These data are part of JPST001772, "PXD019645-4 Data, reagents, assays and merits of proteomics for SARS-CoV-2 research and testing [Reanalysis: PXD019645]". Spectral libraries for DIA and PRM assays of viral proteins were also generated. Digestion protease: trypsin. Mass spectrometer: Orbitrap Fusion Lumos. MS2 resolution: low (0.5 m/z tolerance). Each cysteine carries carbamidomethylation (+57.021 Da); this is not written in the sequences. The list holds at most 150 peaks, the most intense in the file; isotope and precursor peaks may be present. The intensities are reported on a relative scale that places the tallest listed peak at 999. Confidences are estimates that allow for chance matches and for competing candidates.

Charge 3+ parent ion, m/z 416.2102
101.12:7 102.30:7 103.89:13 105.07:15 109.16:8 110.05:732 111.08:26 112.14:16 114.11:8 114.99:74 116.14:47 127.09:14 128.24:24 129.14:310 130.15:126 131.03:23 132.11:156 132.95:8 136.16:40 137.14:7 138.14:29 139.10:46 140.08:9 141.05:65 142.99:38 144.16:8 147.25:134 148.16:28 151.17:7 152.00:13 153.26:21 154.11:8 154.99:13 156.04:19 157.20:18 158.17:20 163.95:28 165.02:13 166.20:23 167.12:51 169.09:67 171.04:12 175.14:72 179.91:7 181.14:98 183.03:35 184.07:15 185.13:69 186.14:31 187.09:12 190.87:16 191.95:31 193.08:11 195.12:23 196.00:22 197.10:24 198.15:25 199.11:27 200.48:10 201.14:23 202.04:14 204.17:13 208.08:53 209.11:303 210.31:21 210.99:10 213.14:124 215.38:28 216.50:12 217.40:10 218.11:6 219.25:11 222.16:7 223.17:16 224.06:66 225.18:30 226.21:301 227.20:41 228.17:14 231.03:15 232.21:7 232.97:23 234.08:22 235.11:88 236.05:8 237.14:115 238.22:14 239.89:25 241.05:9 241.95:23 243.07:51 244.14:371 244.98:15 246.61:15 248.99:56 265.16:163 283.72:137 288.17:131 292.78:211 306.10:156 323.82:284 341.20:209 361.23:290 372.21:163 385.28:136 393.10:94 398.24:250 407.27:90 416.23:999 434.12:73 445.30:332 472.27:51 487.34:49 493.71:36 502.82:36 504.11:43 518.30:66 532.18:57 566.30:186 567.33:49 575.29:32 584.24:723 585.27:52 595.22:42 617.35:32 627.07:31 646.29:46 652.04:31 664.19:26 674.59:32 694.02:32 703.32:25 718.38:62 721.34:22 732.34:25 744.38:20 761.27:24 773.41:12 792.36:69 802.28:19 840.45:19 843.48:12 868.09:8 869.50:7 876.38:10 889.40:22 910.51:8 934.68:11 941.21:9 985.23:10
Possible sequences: {"NQDPAHPDKPK": "99%"}
Precursor error: -1.1 ppm
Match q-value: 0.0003
Precursor neutral mass: 1245.609 Da
Order taken from the database: N1-Q2
Labelled peaks:
- 110.05: imm. H
- 584.24: y5
- 244.14: y2
- 445.30: y8^2
- 129.14: y1-H2O
- 226.21: y2-H2O
- 361.23: y6^2
- 292.78: y5^2
- 341.20: b3-NH3
- 372.21: y3
- 265.16: y7^3
- 283.72: y5-H2O^2
- 147.25: y1
- 792.36: y7
- 585.27: y5 isotope
- 243.07: b2
- 487.34: y4
- 721.34: y6
- 889.40: y8